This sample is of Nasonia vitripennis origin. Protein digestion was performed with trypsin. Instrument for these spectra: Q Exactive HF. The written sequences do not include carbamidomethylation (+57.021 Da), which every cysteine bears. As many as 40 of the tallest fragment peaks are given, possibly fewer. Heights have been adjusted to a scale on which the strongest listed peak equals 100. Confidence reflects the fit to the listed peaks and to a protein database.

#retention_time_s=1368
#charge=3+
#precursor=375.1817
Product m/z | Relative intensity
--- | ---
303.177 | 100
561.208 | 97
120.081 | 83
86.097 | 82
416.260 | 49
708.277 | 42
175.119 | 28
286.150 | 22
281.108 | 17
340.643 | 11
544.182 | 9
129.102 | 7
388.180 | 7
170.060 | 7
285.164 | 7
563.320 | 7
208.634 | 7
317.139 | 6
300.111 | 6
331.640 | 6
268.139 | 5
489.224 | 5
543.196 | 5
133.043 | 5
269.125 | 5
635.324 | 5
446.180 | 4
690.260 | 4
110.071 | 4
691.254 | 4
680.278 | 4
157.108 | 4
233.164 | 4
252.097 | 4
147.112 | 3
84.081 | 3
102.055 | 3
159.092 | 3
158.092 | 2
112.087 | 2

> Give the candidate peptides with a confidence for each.
1) CREDFIQR, 99%

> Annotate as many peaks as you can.
175.119 is y1 | 303.177 is y2 | 416.260 is y3 | 208.634 is y3++ | 317.139 is b2 | 446.180 is b3 | 561.208 is b4 | 281.108 is b4++ | 708.277 is b5 | 157.108 is y1-H2O | 158.092 is y1-NH3 | 285.164 is y2-H2O | 286.150 is y2-NH3 | 300.111 is b2-NH3 | 543.196 is b4-H2O | 544.182 is b4-NH3 | 690.260 is b5-H2O | 691.254 is b5-NH3 | 133.043 is a1 | 680.278 is a5 | 86.097 is L/I immonium | 102.055 is E immonium | 112.087 is R-NH3 immonium | 120.081 is F immonium

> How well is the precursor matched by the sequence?
Taking 375.1820 as the calculated m/z, the error equals -0.7 ppm.

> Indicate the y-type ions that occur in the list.
y1, y2 and y3.